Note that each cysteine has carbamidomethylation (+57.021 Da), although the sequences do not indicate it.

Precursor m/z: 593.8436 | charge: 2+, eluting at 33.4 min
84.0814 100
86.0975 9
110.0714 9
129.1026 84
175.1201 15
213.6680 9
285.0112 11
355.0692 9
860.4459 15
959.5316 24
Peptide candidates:
#1 KVVSNIEEIR - 90%
Theoretical neutral mass: 1185.6717 Da
Mass error: +0.8 ppm
Matched intensity: 57%
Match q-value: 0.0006
Observed mass: 1185.673 Da
Fragment matches:
y1+: 175.1201
y7+: 860.4459
y8+: 959.5316
imm(K-NH3): 84.0814
imm(L/I): 86.0975

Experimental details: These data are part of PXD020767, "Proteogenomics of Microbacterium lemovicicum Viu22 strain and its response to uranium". Source species: Microbacterium sp. LEw-1055. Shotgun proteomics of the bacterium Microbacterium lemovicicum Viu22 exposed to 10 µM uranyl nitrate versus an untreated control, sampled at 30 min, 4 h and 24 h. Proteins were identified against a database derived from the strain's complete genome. Conditions of this sample: strain: Viu22. The protein sample was treated with trypsin for digestion. Acquisition was done on Q Exactive HF.